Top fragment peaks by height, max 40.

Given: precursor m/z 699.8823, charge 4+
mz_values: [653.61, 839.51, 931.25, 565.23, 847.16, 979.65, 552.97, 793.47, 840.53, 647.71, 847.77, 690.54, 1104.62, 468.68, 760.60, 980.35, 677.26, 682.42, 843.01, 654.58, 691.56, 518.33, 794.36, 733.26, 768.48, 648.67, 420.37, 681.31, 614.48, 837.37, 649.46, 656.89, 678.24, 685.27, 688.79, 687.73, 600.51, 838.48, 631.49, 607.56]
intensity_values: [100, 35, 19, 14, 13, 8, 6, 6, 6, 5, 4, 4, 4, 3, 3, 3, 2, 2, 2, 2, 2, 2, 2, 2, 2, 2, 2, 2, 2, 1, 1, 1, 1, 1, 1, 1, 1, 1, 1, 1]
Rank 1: KAAEEAPAAPPAPPAPTKEEVLLTEIR
How sure: 0.90
Modified residues: none; Monoisotopic mass: 2795.5069 Da; Mass error: -2.4 ppm; Explained intensity: 77%; Backbone bonds with an ion: 5 of 26
Peak labels: 518.33: y4, 552.97: b12++, 565.23: y15+++, 653.61: y18+++, 839.51: b9, 840.53: b9 13C, 843.01: y24+++, 847.16: y15++, 931.25: y17++, 979.65: y18++, 1104.62: b12

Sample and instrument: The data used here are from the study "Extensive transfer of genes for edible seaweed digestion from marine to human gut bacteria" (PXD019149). Sample organism: Bacteroides thetaiotaomicron. Enzyme used for proteolysis: trypsin. Acquisition details: instrument LTQ Orbitrap Classic, fragmentation CID. Expect fragment mass errors of up to 0.5 m/z.